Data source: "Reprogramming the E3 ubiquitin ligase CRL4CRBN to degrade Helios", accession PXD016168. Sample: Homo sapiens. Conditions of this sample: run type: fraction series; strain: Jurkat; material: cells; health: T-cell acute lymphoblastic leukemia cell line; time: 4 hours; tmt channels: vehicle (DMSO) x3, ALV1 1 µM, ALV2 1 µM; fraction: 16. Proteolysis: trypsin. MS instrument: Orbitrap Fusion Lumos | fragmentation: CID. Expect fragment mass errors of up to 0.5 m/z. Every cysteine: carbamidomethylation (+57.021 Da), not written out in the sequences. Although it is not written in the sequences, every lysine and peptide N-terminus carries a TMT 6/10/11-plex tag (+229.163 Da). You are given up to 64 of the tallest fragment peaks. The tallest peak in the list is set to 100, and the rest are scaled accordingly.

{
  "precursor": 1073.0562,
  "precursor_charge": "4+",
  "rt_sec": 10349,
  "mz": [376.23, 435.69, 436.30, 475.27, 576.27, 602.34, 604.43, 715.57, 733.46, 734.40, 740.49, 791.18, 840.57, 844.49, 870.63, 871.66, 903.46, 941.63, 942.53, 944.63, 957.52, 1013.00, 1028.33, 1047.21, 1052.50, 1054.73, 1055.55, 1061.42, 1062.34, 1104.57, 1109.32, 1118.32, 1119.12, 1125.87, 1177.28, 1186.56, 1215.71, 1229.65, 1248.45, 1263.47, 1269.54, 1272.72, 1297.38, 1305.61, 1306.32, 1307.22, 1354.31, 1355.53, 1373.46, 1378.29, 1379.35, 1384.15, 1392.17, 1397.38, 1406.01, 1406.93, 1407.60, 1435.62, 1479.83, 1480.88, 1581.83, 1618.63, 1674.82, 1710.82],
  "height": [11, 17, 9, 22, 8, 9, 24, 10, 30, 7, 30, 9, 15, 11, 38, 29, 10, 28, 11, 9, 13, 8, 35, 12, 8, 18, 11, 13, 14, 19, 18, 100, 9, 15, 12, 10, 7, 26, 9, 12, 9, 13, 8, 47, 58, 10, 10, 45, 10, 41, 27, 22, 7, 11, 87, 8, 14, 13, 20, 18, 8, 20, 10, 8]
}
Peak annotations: 376.23 -> y1 +K | 604.43 -> y3 +EV | 733.46 -> y4 +E | 870.63 -> y5 +H | 435.69 -> y5 2+ | 941.63 -> y6 +A | 1054.73 -> y7 +L | 1479.83 -> y11 | 740.49 -> y11 2+ | 791.18 -> y12 2+ +T | 840.57 -> y13 2+ +V | 1028.33 -> y16 2+ +PYD | 1263.47 -> y18 2+ +KL | 1435.62 -> y22 2+ | 602.34 -> b3 +SWV | 844.49 -> b5 +NQ | 1104.57 -> b7 +ME | 1118.32 -> b16 2+ | 1248.45 -> b18 2+ +PY | 1355.53 -> b20 2+ +DV | 1406.01 -> b21 2+ +T | 1618.63 -> b25 2+ | 1674.82 -> b26 2+ +L | 1710.82 -> b27 2+ +A | 1109.32 -> b16-H2O 2+ | 475.27 -> a2 or y2 | 957.52 -> b6-H2O or y22 3+ | 1305.61 -> b19 2+ or b31 3+ | 734.40 -> y4 M+1 | 942.53 -> y6 M+1 | 1055.55 -> y7 M+1 | 1480.88 -> y11 M+1
Best hit: SWVNQMESQTGEASKLPYDVTPEQALAHEEVK (99%)
Modifications: only the fixed ones; Molecular formula: C180[13C]12H301N44[15N]3O61S; Mass error: +0.6 ppm; Intensity explained: 62%; Bonds covered: 16 of 31; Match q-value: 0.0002; Source protein: Ras GTPase-activating-like protein IQGAP1 (IQGAP1, P46940); Location: 1097-1128; Organism: Homo sapiens; Precursor neutral mass: 4288.196 Da